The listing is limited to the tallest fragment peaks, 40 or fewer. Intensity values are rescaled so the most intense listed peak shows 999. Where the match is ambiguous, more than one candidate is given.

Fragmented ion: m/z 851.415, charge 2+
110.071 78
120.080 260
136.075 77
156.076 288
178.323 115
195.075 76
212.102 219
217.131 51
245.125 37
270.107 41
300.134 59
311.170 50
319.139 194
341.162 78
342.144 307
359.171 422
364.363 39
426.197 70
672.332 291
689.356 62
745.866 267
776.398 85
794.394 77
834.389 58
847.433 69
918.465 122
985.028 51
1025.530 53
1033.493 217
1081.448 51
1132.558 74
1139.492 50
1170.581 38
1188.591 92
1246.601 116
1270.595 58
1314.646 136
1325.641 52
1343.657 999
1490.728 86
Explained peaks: 156.076 = y1 +H | 319.139 = y2 +Y | 689.356 = y6 | 776.398 = y7 +S | 847.433 = y8 +A | 918.465 = y9 +A | 1033.493 = y10 +D | 1132.558 = y11 +V | 1246.601 = y12 +N | 1343.657 = y13 +P | 672.332 = y13 2+ | 1490.728 = y14 +F | 745.866 = y14 2+ | 794.394 = y15 2+ +P | 212.102 = b2 +NP | 359.171 = b3 +F | 1270.595 = b13 | 1325.641 = y13-H2O | 195.075 = b2-NH3 | 341.162 = b3-H2O | 342.144 = b3-NH3 | 311.170 = int. PNV | 426.197 = int. PNVD | 110.071 = immonium H | 120.080 = immonium F | 136.075 = immonium Y
Sequences that fit:
  NPFPNVDAASGSLLYH (near certain)
Modifications: none; Backbone bonds with an ion: 13 of 15; Neutral mass: 1700.815 Da; Specificity: one end was not made by the enzyme

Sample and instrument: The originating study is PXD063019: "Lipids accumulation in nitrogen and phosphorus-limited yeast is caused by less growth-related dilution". Species listed for the study: Yarrowia lipolytica and Rhodotorula toruloides. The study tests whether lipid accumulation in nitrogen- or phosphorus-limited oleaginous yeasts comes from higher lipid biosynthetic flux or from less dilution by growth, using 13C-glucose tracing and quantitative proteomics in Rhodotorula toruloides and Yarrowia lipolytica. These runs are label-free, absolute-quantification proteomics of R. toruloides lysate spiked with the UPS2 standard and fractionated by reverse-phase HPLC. Experimental condition: strain: IFO0880; material: cells; method: label-free data-dependent acquisition, Orbitrap Fusion Lumos. Protease: trypsin. Method used for fragmentation: HCD.